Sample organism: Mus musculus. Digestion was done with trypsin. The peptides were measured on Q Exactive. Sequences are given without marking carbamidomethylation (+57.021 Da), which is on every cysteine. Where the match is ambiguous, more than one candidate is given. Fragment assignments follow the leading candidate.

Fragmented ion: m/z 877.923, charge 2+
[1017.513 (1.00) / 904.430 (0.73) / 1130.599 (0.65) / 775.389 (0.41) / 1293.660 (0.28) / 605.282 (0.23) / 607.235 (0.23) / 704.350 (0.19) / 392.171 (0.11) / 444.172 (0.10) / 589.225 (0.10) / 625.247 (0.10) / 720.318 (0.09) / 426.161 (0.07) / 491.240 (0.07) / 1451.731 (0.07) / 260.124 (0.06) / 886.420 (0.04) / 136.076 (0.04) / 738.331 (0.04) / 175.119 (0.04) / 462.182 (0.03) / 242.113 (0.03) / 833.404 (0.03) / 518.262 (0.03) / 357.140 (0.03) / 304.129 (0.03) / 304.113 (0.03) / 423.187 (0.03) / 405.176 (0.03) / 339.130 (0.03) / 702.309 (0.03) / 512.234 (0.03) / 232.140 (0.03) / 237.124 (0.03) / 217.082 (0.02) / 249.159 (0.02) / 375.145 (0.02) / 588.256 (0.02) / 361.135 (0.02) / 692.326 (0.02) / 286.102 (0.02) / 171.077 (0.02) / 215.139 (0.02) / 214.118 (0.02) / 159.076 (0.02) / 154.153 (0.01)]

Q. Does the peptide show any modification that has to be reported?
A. No reportable modification.

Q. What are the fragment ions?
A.
  175.12 y1+
  232.14 y2+
  392.17 y3+
  491.24 y4+
  605.28 y5+
  704.35 y6+
  775.39 y7+
  904.43 y8+
  1017.51 y9+
  1130.60 y10+
  1293.66 y11+
  1451.73 y13+
  304.11 b3+
  361.14 b4+
  462.18 b5+
  625.25 b6+
  738.33 b7+
  375.15 y3-NH3+
  588.26 y5-NH3+
  886.42 y8-H2O+
  286.10 b3-H2O+
  444.17 b5-H2O+
  607.24 b6-H2O+
  720.32 b7-H2O+
  833.40 b8-H2O+
  159.08 int TG
  214.12 int VN
  217.08 int DT
  242.11 int TGT-H2O
  260.12 int TGT
  423.19 int TGTY
  136.08 immonium Y

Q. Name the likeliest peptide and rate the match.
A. SDTGTYIIEAVNVCGR
Certainty: firm

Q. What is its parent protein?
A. Titin (Ttn, A2ASS6), residues 15545 to 15560.